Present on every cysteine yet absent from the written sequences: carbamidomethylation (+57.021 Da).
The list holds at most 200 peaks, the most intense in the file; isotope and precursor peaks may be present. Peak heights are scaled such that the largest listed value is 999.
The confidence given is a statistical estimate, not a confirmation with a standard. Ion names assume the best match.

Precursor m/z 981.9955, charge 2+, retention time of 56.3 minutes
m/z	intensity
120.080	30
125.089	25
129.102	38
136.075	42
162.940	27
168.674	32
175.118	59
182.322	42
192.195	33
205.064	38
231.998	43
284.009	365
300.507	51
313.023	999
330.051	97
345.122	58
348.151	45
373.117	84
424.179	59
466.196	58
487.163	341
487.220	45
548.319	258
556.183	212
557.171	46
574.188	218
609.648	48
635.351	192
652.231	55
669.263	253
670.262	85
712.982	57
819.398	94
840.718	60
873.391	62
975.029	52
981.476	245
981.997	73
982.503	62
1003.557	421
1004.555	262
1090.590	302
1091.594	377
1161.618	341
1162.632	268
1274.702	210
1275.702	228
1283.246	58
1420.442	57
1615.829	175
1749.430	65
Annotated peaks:
m/z 175.118: y(1)+
m/z 548.319: y(4)+
m/z 635.351: y(5)+
m/z 1003.557: y(9)+
m/z 1090.590: y(10)+
m/z 1161.618: y(11)+
m/z 1274.702: y(12)+
m/z 981.997: p++
m/z 136.075: imm Y
m/z 982.503: p++ isotope
m/z 1004.555: y(9)+ isotope
m/z 1091.594: y(10)+ isotope
m/z 1162.632: y(11)+ isotope
m/z 1275.702: y(12)+ isotope
ID: [+42.0106]-M[+15.9949]NANSLLASPTGLSPYLR, 90%
Mods: acetylation on the N-terminus and oxidation on M1
Precursor mass error: -5.9 ppm
Residues the ladder does not order: M1-L6, P10-L13, P15-L17

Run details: Sample organism: Homo sapiens. Peptides were generated by digestion with trypsin. Precursor fragmentation: HCD.